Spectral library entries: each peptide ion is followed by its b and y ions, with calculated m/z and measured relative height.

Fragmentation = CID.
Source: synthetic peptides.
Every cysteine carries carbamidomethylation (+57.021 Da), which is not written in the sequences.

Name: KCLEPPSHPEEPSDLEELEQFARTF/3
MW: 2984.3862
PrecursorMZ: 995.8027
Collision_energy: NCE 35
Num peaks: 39
423.235 6 y_3
475.232 2 b_8^2
494.272 5 y_4
531.260 8 b_4
588.279 3 b_10^2
641.341 9 y_5
652.801 8 b_11^2
769.399 13 y_6
802.357 17 b_14^2
812.397 3 b_7
841.407 5 y_14^2
858.898 6 b_15^2
898.442 16 y_7
923.420 13 b_16^2
949.456 30 b_8
1011.526 11 y_8
1018.976 36 y_17^2
1044.483 16 b_18^2
1087.505 2 y_18^2
1109.004 16 b_19^2
1131.021 3 y_19^2
1140.568 10 y_9
1173.034 12 b_20^2
1175.551 2 b_10
1179.548 4 y_20^2
1228.074 100 y_21^2
1246.568 10 b_21^2
1269.611 8 y_10
1282.087 17 b_22^2
1292.596 3 y_22^2
1304.594 7 b_11
1349.138 15 y_23^2
1360.137 7 b_23^2
1382.695 14 y_11
1410.661 1 b_24^2
1429.153 36 y_24^2
1497.722 2 y_12
1681.807 11 y_14
1810.849 2 y_15

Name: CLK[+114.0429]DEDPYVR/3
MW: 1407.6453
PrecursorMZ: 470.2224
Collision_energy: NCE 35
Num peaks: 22
175.119 4 y_1
258.634 1 b_3^2
267.655 100 y_4^2
274.187 15 y_2
316.147 5 b_4^2
325.169 8 y_5^2
380.668 14 b_5^2
389.690 3 y_6^2
437.251 32 y_3
438.182 75 b_6^2
447.204 3 y_7^2
486.708 3 b_7^2
516.260 8 b_3
534.303 100 y_4
568.273 29 y_8^2
617.774 2 b_9^2
624.815 2 y_9^2
631.287 6 b_4
649.330 15 y_5
760.329 4 b_5
778.373 2 y_6
875.356 17 b_6

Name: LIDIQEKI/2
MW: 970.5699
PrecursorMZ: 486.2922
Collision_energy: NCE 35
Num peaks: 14
227.175 15 b_2
260.197 100 y_2
315.695 8 y_5^2
342.202 8 b_3
373.208 50 y_6^2
389.239 23 y_3
420.745 73 b_7^2
429.750 69 y_7^2
455.286 15 b_4
583.345 8 b_5
712.388 15 b_6
745.409 15 y_6
840.483 38 b_7
858.493 8 y_7

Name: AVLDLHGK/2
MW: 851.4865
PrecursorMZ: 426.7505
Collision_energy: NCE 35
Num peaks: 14
147.113 3 y_1
171.113 20 b_2
204.134 5 y_2
284.197 5 b_3
341.193 37 y_3
341.698 8 y_6^2
391.232 10 y_7^2
399.224 9 b_4
454.277 9 y_4
512.308 1 b_5
569.304 25 y_5
649.367 6 b_6
682.388 100 y_6
706.388 4 b_7